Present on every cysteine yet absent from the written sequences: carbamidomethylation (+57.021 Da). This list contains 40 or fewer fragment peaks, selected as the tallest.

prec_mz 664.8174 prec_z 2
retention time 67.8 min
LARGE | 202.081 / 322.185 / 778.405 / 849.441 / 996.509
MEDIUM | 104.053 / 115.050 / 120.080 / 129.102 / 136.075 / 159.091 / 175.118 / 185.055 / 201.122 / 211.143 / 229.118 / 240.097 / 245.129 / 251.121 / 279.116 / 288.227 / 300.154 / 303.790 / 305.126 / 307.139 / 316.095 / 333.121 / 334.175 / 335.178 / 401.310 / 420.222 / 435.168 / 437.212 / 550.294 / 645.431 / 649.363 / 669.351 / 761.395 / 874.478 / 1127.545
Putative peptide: SNMFAEVIDFR (confidence 99%)
Elemental formula: C59H89N15O18S
Mass error: -2.1 ppm
Explained intensity: 77%
Cleavages seen: 9 of 10
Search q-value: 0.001
Neutral mass: 1327.620 Da
Peaks accounted for: 175.118 y1, 322.185 y2, 437.212 y3, 550.294 y4, 649.363 y5, 778.405 y6, 849.441 y7, 996.509 y8, 1127.545 y9, 202.081 b2, 333.121 b3, 185.055 b2-NH3, 316.095 b3-NH3, 305.126 a3, 201.122 internal EV-CO, 229.118 internal EV, 251.121 internal MF-CO, 279.116 internal MF, 300.154 internal AEV, 104.053 Imm-M, 120.080 Imm-F

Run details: Biological source: Actinia fragacea. Sample details: extract: SDT buffer protein extract, trypsin digest. Digestion was done with trypsin. The mass spectrometer used was Q Exactive HF, with HCD as the fragmentation method.